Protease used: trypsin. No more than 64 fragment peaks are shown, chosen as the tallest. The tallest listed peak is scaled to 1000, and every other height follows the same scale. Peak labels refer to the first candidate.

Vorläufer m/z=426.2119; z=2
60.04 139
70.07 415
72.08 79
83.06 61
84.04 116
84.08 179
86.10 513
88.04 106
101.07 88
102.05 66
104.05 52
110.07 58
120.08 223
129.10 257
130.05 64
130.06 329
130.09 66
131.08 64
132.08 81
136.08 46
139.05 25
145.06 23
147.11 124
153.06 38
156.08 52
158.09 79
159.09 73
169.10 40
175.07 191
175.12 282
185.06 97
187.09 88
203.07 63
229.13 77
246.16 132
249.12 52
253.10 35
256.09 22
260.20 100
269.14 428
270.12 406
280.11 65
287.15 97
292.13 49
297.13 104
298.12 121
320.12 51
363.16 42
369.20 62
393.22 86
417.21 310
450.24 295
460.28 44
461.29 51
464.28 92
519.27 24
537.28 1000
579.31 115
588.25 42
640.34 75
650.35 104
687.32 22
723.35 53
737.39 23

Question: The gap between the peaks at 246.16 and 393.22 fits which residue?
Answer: The gap amounts to 147.06; the matching residue is phenylalanine (F) at residue mass 147.07.

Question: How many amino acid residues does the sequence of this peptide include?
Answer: 7 residues.

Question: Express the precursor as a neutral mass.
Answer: It is 850.409 Da, since (m/z − 1.00728) × 2 gives that value.

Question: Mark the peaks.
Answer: {"60.04": "immonium S", "84.04": "immonium Q-NH3", "101.07": "a(1)", "120.08": "immonium F", "145.06": "internal SG", "158.09": "y(1)-NH3", "159.09": "immonium W", "175.12": "y(1)", "229.13": "y(2)-NH3", "246.16": "y(2)", "269.14": "y(5)++", "287.15": "a(2)", "292.13": "internal SGF", "297.13": "b(2)-H2O", "298.12": "b(2)-NH3", "363.16": "internal SGFA", "393.22": "y(3)", "417.21": "precursor-H2O++", "450.24": "y(4)", "519.27": "y(5)-H2O", "537.28": "y(5)", "588.25": "b(5)-H2O", "723.35": "y(6)"}

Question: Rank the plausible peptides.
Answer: QWSGFAR
Reliability: 0.99

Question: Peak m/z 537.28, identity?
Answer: The m/z 537.28 peak is y(5), meaning the last 5 residues (SGFAR), charge 1+.